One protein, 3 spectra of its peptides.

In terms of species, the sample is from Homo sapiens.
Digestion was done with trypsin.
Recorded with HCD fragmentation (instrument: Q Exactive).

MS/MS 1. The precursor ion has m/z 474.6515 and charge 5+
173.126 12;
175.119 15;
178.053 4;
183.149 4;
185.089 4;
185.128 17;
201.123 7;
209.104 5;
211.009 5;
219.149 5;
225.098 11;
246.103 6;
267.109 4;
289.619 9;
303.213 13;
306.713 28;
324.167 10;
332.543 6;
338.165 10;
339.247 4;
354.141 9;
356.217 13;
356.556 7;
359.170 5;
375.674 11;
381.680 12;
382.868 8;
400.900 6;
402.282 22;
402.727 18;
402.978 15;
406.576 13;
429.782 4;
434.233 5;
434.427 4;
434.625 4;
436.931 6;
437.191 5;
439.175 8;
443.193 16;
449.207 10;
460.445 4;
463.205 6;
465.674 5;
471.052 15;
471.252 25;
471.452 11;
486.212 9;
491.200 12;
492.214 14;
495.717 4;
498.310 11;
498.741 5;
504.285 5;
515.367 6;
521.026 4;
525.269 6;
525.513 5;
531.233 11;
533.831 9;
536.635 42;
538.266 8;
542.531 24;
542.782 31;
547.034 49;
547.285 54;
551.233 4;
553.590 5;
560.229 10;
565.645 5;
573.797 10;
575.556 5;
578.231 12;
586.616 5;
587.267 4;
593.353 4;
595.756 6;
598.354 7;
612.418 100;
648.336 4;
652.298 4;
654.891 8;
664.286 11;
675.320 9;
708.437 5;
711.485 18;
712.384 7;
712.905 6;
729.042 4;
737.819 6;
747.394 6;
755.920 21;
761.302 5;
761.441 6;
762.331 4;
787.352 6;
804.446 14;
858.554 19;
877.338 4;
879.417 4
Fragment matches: 175.119: y1, 303.213: y2, 402.282: y3, 515.367: y4, 612.418: y5, 306.713: y5 2+, 711.485: y6, 858.554: y7, 429.782: y7 2+, 498.310: y8 2+, 332.543: y8 3+, 533.831: y9 2+, 598.354: y10 2+, 654.891: y11 2+, 436.931: y11 3+, 755.920: y13 2+, 504.285: y13 3+, 804.446: y14 2+, 536.635: y14 3+, 565.645: y15 3+, 729.042: y19 3+, 460.445: y20 5+, 185.128: b2, 538.266: b5, 675.320: b6, 338.165: b6 2+, 381.680: b7 2+, 531.233: b10 2+, 652.298: b12 2+, 553.590: b15 3+, 879.417: b16 2+, 586.616: b16 3+, 471.052: parent-H2O 5+, 471.252: parent-NH3 5+, 201.123: internal IS, 209.104: internal AH, 225.098: internal SH, 267.109: internal HE, 354.141: internal SHE, 491.200: internal SHEH, 471.452: parent-NH3 5+ iso1
Top hit: AISHEHSPSDLEAHFVPLVKR (99%)

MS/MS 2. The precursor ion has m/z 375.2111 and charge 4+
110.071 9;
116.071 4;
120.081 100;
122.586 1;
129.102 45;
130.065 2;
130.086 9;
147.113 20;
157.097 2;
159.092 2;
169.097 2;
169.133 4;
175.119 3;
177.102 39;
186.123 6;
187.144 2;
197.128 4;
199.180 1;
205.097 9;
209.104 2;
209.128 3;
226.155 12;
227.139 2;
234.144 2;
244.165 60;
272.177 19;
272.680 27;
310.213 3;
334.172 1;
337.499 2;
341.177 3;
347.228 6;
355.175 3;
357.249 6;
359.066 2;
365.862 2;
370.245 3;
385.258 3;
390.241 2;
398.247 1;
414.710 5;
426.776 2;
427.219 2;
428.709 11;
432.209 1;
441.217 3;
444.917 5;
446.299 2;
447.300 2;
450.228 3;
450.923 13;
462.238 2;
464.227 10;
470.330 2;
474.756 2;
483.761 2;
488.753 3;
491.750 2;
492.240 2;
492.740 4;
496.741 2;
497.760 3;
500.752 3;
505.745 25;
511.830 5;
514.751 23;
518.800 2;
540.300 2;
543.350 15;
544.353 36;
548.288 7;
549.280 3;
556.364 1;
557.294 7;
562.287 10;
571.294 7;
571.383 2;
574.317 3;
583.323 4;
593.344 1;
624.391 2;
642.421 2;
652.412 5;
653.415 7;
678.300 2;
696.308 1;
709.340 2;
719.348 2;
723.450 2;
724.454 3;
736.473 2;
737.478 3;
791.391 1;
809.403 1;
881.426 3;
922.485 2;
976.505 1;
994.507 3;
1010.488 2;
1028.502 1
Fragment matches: 147.113: y1, 244.165: y2, 122.586: y2 2+, 357.249: y3, 470.330: y4, 571.383: y5, 642.421: y6, 390.241: y7 2+, 518.800: y9 2+, 583.323: y10 2+, 450.923: y12 3+, 205.097: b2, 462.238: b4, 719.348: b6, 428.709: b7 2+, 464.227: b8 2+, 1028.502: b9, 514.751: b9 2+, 571.294: b10 2+, 129.102: y1-H2O, 130.086: y1-NH3, 226.155: y2-H2O, 227.139: y2-NH3, 574.317: y10-H2O 2+, 1010.488: b9-H2O, 505.745: b9-H2O 2+, 562.287: b10-H2O 2+, 177.102: a2, 186.123: internal GK, 209.104: internal AH, 110.071: H immonium, 120.081: F immonium, 159.092: W immonium
Top hit: FGKEWAHATIIPK (99%)

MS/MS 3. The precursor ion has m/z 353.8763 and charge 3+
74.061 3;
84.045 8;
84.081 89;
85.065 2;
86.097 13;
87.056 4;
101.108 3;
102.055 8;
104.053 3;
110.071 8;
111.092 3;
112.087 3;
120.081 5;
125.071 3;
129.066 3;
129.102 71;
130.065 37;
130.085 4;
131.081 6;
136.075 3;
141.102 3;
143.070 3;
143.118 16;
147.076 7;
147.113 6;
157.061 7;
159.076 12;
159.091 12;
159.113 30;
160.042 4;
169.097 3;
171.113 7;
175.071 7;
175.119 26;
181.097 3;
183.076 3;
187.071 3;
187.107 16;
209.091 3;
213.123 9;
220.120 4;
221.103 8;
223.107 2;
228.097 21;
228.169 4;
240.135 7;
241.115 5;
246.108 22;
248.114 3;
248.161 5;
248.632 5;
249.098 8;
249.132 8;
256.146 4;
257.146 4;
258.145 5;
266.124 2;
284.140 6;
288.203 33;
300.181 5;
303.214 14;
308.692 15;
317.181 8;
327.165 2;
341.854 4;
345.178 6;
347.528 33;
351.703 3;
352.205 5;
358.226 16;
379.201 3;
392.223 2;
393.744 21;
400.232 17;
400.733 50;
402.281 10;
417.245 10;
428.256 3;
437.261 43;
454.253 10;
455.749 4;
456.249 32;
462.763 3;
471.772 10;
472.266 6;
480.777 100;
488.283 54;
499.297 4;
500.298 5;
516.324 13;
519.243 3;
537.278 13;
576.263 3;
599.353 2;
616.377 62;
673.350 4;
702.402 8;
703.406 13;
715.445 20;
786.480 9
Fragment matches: 175.119: y1, 288.203: y2, 417.245: y3, 488.283: y4, 616.377: y5, 308.692: y5 2+, 715.445: y6, 358.226: y6 2+, 786.480: y7, 393.744: y7 2+, 437.261: y8 2+, 480.777: y9 2+, 187.107: b2, 345.178: b4, 599.353: y5-NH3, 300.181: y5-NH3 2+, 428.256: y8-H2O 2+, 471.772: y9-H2O 2+, 472.266: y9-NH3 2+, 169.097: b2-H2O, 327.165: b4-H2O, 159.113: a2, 317.181: a4, 131.081: internal SA-CO, 143.118: internal AV-CO, 147.076: internal SS-CO, 157.061: internal SS-H2O, 159.076: internal SA, 171.113: internal AV, 175.071: internal SS, 228.097: internal SSA-H2O, 228.169: internal VK, 240.135: internal SAV-H2O, 246.108: internal SSA, 258.145: internal SAV, 84.045: E-H2O immonium, 84.081: K-NH3 immonium, 86.097: L/I immonium, 101.108: K immonium, 102.055: E immonium, 112.087: R-NH3 immonium
Top hit: VSSAVKAELR (99%)

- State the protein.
  Serine/threonine-protein phosphatase 2A 65 kDa regulatory subunit A alpha isoform (PPP2R1A, P30153).

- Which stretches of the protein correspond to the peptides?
  AISHEHSPSDLEAHFVPLVKR (114-134), VSSAVKAELR (158-167), FGKEWAHATIIPK (473-485).

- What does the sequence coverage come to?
  44 of 589 amino acid residues (7%).